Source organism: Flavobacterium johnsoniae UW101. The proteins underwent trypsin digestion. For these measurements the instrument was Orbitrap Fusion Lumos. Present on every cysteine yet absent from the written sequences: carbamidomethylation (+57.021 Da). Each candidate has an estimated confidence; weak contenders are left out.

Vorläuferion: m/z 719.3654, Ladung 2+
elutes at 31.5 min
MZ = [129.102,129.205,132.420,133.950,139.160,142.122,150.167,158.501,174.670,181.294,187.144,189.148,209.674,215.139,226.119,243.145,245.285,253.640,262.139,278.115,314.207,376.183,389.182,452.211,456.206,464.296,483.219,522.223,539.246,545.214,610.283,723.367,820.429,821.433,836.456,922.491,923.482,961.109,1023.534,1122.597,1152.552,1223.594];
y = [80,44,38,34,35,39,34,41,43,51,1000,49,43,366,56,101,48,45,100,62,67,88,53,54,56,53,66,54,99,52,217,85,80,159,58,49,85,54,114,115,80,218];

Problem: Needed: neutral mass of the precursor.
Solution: 1436.716 Da, found by subtracting 1.00728 from the m/z and multiplying the difference by 2.

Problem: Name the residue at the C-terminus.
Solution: D, aspartate.

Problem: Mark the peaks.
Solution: 262.139 -> y(2), 376.183 -> y(3), 539.246 -> y(4), 610.283 -> y(5), 723.367 -> y(6), 836.456 -> y(7), 923.482 -> y(8), 1152.552 -> y(10), 1223.594 -> y(11), 215.139 -> b(2), 522.223 -> y(4)-NH3, 187.144 -> a(2), 243.145 -> internal-NK, 278.115 -> internal-YN, 314.207 -> internal-SII

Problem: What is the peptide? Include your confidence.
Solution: TLADNSIIAYNKD (99%)